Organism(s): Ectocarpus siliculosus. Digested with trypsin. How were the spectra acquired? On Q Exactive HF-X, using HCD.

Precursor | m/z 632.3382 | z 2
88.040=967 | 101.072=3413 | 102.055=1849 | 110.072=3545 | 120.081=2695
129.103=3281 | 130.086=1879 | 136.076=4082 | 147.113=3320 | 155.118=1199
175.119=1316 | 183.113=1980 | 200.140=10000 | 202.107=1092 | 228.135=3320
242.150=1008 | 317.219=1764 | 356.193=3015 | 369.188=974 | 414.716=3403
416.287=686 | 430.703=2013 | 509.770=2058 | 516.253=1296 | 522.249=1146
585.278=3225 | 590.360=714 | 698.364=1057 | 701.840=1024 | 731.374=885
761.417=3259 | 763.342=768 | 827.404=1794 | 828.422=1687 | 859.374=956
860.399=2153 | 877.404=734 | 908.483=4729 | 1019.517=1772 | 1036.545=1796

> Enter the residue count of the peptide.
Number of residues: 12.

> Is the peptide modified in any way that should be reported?
No modifications to list.

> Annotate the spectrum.
101.07 immonium Q; 120.08 immonium F; 129.10 y1-H2O; 130.09 y1-NH3; 147.11 y1; 200.14 a2; 228.14 b2; 242.15 int LQ; 317.22 y3; 356.19 b3; 416.29 y4; 509.77 y10-H2O++; 761.42 y8; 908.48 y9; 1019.52 y10-NH3; 1036.55 y10

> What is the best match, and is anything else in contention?
  NLQFGNSSVGLK - 99%

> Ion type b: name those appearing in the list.
b2 and b3.